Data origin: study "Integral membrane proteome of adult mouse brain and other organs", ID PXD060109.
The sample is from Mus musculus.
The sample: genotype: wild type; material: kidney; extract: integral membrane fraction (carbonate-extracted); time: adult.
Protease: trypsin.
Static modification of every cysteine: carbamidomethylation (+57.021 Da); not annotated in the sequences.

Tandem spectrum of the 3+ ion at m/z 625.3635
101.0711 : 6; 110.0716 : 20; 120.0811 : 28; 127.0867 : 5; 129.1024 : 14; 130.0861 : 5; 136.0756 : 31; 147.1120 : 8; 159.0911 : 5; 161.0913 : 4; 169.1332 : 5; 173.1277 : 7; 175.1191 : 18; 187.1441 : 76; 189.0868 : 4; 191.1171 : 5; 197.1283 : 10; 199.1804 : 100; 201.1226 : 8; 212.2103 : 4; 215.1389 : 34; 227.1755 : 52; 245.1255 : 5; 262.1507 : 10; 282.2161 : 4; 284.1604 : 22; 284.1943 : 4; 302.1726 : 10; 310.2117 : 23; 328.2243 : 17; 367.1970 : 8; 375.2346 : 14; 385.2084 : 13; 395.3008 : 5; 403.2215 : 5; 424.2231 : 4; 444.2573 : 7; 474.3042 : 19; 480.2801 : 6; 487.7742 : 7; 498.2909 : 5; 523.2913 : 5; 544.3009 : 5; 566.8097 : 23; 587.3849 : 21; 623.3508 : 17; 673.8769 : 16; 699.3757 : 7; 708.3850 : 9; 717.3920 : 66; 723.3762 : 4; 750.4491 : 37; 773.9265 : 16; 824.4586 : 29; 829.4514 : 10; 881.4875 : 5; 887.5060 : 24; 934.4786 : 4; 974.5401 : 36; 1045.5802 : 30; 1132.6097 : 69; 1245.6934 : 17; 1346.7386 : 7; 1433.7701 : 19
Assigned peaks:
  175.12 y1
  262.15 y2
  375.23 y3
  474.30 y4
  587.38 y5
  750.45 y6
  887.51 y7
  444.26 y7 2+
  974.54 y8
  487.77 y8 2+
  1045.58 y9
  523.29 y9 2+
  1132.61 y10
  566.81 y10 2+
  1245.69 y11
  623.35 y11 2+
  1346.74 y12
  673.88 y12 2+
  1433.77 y13
  717.39 y13 2+
  773.93 y14 2+
  824.46 y15 2+
  227.18 b2
  328.22 b3
  245.13 y2-NH3
  708.39 y13-H2O 2+
  310.21 b3-H2O
  199.18 a2
  161.09 internal ST-CO
  173.13 internal IS-CO
  187.14 internal LT-CO
  189.09 internal ST
  197.13 internal LT-H2O
  201.12 internal IS
  215.14 internal LT
  284.16 internal TIS-H2O
  302.17 internal TIS
  403.22 internal TIST
  110.07 immonium H
  136.08 immonium Y
Sequences that fit:
1) ILTISTLSASHYIVISR [very strong]
Modified residues: none
Chemical formula: C85H144N22O25
Calculated mass: 1873.0673 Da
Precursor error: +0.7 ppm
Share of listed intensity explained: 85%
Backbone bonds with an ion: 15 of 16
Precursor neutral mass: 1873.069 Da
Order taken from the database: none